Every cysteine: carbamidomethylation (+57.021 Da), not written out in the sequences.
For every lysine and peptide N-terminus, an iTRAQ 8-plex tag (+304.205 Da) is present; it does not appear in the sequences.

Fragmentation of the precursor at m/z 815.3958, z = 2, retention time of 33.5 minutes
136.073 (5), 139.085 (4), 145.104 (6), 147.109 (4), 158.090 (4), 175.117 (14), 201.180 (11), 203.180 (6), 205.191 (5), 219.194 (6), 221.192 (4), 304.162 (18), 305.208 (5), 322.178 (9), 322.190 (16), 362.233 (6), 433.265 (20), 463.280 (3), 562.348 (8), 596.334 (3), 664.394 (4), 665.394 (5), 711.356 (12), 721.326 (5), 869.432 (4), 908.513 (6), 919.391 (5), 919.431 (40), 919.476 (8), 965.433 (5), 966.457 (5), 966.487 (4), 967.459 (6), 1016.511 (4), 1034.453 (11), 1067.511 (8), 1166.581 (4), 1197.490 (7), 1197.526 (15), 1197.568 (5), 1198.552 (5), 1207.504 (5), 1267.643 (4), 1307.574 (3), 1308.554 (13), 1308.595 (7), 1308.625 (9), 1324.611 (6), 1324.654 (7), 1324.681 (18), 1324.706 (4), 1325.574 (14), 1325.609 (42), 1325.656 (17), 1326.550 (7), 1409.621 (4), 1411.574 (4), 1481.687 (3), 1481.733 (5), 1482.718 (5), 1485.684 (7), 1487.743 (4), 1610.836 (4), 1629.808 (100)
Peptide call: QYDGTFYEFR - confident
PTMs: only the fixed ones | Elemental formula: C69[13C]7H104N17[15N]O22 | Theoretical neutral mass: 1628.7778 Da | Precursor error: -0.4 ppm | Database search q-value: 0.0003 | Organism: Felis catus | Order not shown by the fragments: G4-T5, Y7-E8
Peak assignments: 175.117 = y1+; 322.190 = y2+; 919.431 = y7+; 1034.453 = y8+; 1197.526 = y9+; 433.265 = b1+; 596.334 = b2+; 711.356 = b3+; 869.432 = b5+; 1016.511 = b6+; 1308.595 = b8+; 158.090 = y1-NH3+; 136.073 = Y immonium

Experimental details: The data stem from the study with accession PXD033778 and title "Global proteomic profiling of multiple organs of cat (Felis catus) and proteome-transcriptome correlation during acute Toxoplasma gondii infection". The biological source of the sample is Felis catus. Proteolysis: trypsin. The measurements were made on TripleTOF 5600.